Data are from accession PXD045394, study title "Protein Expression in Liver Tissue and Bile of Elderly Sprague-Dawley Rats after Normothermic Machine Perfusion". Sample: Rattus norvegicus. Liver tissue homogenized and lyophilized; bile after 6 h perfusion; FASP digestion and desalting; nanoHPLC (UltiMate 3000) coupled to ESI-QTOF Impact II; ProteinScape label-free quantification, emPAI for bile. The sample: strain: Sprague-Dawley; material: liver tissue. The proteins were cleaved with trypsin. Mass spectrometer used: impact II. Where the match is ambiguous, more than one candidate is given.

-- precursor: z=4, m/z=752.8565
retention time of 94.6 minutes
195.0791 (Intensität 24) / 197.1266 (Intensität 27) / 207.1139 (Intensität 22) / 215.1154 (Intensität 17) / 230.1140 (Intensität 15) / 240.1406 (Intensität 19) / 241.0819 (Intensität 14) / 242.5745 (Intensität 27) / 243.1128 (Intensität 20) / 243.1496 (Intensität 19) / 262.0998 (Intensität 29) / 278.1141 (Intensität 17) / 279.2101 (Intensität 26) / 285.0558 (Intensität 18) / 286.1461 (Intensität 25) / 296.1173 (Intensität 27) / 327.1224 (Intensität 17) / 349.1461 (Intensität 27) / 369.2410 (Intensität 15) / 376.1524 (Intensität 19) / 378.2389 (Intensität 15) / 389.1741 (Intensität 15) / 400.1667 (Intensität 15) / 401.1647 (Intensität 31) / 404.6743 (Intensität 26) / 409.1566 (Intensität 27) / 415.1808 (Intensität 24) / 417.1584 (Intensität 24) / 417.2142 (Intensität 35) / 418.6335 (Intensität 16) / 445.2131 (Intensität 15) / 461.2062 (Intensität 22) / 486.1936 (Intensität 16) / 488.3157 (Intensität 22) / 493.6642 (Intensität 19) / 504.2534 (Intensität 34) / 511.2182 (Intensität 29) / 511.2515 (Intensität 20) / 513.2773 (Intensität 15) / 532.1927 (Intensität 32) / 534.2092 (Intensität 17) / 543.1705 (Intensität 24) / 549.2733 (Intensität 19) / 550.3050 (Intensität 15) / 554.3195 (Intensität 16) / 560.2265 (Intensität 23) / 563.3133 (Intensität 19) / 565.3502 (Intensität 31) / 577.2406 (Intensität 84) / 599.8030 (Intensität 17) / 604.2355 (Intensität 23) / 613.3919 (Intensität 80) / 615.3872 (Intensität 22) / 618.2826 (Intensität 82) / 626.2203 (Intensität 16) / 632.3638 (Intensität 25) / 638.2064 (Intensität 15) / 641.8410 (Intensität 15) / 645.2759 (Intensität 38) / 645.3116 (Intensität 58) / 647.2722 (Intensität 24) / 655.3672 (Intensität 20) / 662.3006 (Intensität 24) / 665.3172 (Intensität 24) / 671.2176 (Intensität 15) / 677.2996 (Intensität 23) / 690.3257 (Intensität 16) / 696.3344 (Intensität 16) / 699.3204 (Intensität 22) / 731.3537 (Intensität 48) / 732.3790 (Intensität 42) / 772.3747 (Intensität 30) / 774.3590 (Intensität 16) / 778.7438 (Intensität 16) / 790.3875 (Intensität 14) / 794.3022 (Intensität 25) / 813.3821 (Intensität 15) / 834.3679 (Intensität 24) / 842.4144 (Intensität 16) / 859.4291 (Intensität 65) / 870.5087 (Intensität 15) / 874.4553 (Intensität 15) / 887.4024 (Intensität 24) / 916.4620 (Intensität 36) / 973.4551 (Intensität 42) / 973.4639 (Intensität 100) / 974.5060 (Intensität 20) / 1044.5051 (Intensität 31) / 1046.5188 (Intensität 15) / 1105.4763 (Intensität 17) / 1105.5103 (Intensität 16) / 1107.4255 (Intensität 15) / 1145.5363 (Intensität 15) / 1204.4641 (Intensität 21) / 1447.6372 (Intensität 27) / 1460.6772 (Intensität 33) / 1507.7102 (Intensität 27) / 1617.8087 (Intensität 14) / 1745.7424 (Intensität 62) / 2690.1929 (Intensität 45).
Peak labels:
mz,ion
417.2142,y3 +NQR
504.2534,y4 +S
859.4291,y7 +QIN
916.4620,y8 +G
973.4639,y9 +G
1044.5051,y10 +A
409.1566,b3 +YMN
577.2406,b5 +PA
690.3257,b6 +I
1617.8087,b15
286.1461,y2-NH3
560.2265,b5-NH3
772.3747,b7-NH3
842.4144,b8-H2O
230.1140,int(TAG)
461.2062,int(IDMT)
Likeliest peptide: YMNPAIVAPDGFDIIDMTAGGQINSNQR
Estimated confidence: very likely
Could also be: none
Modifications: none
Precursor mass error: -6.6 ppm
Share of listed intensity explained: 22%
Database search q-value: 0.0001
Source protein: IQ motif containing GTPase activating protein 2 (Iqgap2, A0A8I6AM38)
Position in protein: 1108-1135
Observed mass: 3007.397 Da
Residues whose order the peaks leave open: Y1-N3, P4-A5, V7-I15, D16-T18, Q22-N24, N26-R28